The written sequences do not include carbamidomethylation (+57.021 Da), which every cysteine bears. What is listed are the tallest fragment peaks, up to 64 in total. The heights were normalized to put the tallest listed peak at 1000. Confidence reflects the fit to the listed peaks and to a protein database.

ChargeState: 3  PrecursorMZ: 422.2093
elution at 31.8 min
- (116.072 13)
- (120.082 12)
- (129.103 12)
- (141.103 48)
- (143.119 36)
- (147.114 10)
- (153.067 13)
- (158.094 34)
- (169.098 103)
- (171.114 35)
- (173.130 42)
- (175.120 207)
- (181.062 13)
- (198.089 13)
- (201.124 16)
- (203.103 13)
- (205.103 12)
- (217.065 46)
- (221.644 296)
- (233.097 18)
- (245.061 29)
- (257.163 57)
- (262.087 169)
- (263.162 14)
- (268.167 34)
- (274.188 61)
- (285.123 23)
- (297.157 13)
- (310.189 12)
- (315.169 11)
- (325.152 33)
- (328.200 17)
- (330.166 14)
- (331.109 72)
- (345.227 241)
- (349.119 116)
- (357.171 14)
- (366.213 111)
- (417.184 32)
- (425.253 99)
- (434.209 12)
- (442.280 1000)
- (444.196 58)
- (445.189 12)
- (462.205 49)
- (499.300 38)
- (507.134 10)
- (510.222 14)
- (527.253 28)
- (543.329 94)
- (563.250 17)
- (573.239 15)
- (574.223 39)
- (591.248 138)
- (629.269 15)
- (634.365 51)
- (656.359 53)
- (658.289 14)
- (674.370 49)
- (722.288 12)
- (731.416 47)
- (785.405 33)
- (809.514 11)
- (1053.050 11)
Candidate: M[Oxidation]NSLEMTPAVR (prob. 99%)
Mods: oxidation on M1
Formula: C51H89N15O18S2
Monoisotopic mass: 1263.5951 Da
Precursor error: +8.6 ppm
Protein match: Heme oxygenase 1 (HMOX1, P09601)
Protein positions: 186-196
Taxon: Homo sapiens
Residues the ladder does not order: M1-N2
Interpreted peaks: 141.103 is internal-PA-CO, 143.119 is internal-AV-CO, 158.094 is y1-NH3, 169.098 is internal-PA, 171.114 is internal-AV, 173.130 is internal-SL-CO, 175.120 is y1, 198.089 is b2-CH4SO, 201.124 is internal-SL, 205.103 is internal-MT-CO, 221.644 is y4++, 233.097 is internal-MT, 245.061 is b2-NH3, 257.163 is y2-NH3, 262.087 is b2, 263.162 is y5-H2O++, 268.167 is internal-PAV, 274.188 is y2, 285.123 is b3-CH4SO, 297.157 is internal-NSL-H2O, 315.169 is internal-NSL, 328.200 is y3-NH3, 330.166 is internal-SLE, 331.109 is b3-H2O, 345.227 is y3, 349.119 is b3, 425.253 is y4-NH3, 434.209 is a4, 442.280 is y4, 444.196 is b4-H2O, 462.205 is b4, 527.253 is b5-CH4SO, 543.329 is y5, 563.250 is a5, 573.239 is b5-H2O, 574.223 is b5-NH3, 591.248 is b5, 656.359 is y6-H2O, 658.289 is b6-CH4SO, 674.370 is y6, 722.288 is b6, 785.405 is y7-H2O

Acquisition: Species of origin: Homo sapiens. The digesting enzyme was trypsin. Acquired with HCD fragmentation.